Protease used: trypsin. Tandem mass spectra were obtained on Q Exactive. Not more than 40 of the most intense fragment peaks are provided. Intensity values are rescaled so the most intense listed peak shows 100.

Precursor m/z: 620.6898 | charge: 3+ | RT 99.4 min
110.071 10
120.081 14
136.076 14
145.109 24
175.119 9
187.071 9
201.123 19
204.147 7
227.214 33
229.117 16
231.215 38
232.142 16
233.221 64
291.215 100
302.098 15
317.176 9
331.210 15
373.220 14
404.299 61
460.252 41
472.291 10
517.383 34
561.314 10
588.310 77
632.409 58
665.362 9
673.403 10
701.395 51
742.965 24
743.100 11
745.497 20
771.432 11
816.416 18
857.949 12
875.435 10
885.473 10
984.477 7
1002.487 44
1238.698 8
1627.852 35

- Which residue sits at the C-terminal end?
  Lysine (K)

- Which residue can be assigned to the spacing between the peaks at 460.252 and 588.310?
  A difference of 128.058 is observed; it matches glutamine (Q), residue mass 128.059.

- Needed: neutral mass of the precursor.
  1859.048 Da [(m/z − 1.00728) × 3].

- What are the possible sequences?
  {"[iTRAQ4plex]-SVEQLN[Deamidated]ADLLDLLK[iTRAQ4plex]": "99%"}

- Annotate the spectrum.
  tag ion (145.109), int(N[Deamidated]A) (187.071), int(VE-CO) (201.123), a1 (204.147), int(VE) (229.117), b1 (232.142), y1 (291.215), int(N[Deamidated]AD) (302.098), b2 (331.210), y2 (404.299), b3 (460.252), y3 (517.383), b4 (588.310), y4 (632.409), a5 (673.403), b5 (701.395), y5 (745.497), b6 (816.416), b8-H2O (984.477), b8 (1002.487)

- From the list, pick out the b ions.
  b1, b2, b3, b4, b5, b6 and b8.

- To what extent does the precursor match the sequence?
  The expected m/z is 620.6905, making the error -1.1 ppm.

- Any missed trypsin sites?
  Zero missed sites.

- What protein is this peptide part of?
  Large ribosomal subunit protein uL29 (rpmC, Q5F5T5), residues 10 to 23.